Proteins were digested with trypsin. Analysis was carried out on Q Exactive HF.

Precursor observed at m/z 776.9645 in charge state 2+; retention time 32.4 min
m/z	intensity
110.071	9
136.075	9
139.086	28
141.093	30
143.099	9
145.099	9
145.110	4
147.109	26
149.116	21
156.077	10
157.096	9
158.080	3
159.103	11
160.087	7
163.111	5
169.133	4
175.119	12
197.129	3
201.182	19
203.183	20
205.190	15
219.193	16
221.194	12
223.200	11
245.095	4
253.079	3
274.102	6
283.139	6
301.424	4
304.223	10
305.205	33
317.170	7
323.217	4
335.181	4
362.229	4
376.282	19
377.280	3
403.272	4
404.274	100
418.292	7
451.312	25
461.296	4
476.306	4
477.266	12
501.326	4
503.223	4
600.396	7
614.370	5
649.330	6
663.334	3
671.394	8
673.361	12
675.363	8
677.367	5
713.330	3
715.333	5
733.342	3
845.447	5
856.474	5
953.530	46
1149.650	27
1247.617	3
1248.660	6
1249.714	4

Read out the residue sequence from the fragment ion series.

The precursor, m/z 776.9645 with charge state 2+, has neutral mass 1551.914 Da.

y series read C-terminus first; origin at water plus a proton (19.018):
y1 451.312: +432.294 = K(+304.21)
y2 614.370: +163.058 = Y
y3 671.394: +57.024 = G
y(n) 856.474: +185.080 = tentatively A + N, or G + Q, order unknown
y(n) 953.530: +97.056 = P
y(n) 1149.650: +196.120 = tentatively P + V, order unknown
Intact peptide (MH+) less the final y ion: 403.27 = V with the terminal +304.21

b series, N-terminal residue first, counted from a proton (1.007):
b1 404.274: +403.267 = V with the terminal +304.21
b2 501.326: +97.052 = P
b3 600.396: +99.070 = V

Combined: (itraq8)-VPVP[185.080]GYK(itraq8). These steps give only the mass of each gap.

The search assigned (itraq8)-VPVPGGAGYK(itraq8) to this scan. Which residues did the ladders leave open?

GGA accounts for the 185.080 gap (calc. 185.080).
The whole peptide comes to 1551.923 Da, against 1551.914 measured.

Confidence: 99%
Peak identities: 136.08 = imm Y, 283.14 = int PGGA, 376.28 = a1, 404.27 = b1, 451.31 = y1, 477.27 = y7^2, 501.33 = b2, 600.40 = b3, 614.37 = y2, 671.39 = y3, 856.47 = y6, 953.53 = y7, 1149.65 = y9